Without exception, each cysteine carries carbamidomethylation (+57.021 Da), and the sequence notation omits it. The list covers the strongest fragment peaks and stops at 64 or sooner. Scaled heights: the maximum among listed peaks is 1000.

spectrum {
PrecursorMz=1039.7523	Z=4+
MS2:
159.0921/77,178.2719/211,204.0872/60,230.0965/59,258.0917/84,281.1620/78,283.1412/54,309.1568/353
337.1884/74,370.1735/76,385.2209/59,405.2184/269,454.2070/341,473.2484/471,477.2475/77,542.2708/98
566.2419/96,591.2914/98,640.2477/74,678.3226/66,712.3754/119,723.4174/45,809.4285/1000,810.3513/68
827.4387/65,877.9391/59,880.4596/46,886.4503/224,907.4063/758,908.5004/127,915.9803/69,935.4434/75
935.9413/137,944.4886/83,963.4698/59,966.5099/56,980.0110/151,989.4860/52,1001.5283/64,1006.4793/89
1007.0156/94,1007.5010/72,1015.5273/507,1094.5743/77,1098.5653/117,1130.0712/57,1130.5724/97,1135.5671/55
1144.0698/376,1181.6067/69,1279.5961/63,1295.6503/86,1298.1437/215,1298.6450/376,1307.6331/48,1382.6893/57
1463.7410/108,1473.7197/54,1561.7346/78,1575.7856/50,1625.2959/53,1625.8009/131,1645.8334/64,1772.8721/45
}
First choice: unknown

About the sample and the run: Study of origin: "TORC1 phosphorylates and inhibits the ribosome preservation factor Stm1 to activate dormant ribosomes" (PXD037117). Organisms in this study: Saccharomyces cerevisiae and Homo sapiens. Conditions of this sample: extract: phosphopeptides (Fe(III)-IMAC enrichment). The peptides were measured on Orbitrap Fusion Lumos.